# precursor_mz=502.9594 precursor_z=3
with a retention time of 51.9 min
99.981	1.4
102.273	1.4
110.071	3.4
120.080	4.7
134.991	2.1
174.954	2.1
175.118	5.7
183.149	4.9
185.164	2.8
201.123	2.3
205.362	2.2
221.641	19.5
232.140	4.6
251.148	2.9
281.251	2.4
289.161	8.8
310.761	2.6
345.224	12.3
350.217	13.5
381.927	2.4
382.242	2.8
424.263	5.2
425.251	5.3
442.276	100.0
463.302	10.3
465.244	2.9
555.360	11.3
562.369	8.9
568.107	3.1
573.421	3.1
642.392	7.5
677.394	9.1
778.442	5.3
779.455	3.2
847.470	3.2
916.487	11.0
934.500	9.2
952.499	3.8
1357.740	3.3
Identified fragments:
mz,ion
175.118,y1
232.140,y2
345.224,y3
442.276,y4
221.641,y4++
555.360,y5
642.392,y6
350.217,b3
463.302,b4
562.369,b5
677.394,b6
778.442,b7
952.499,b9
424.263,y4-H2O
425.251,y4-NH3
847.470,b8-H2O
934.500,b9-H2O
185.164,a2
201.123,internal SL
251.148,internal HL
465.244,internal HLVD
110.071,imm. H
Rank 1: IVHLVDTSSLPLGR
How sure: firm
Other contenders: nothing close
Modified residues: none; Formula: C67H115N19O20; Calculated mass: 1505.8566 Da; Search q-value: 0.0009; Order not fixed by the main ion series: I1-H3

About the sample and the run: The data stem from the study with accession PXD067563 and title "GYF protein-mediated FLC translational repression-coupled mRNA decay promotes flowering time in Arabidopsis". The origin of the sample is Arabidopsis thaliana. Conditions of this sample: material: seedlings; time: 1 week old; genotype: wild type; treatment: GFP-Trap pull-down; extract: GFP-Trap immunoprecipitate, on-bead digest. Digestion: trypsin. Fragmentation was carried out by HCD, with Orbitrap Eclipse as the instrument.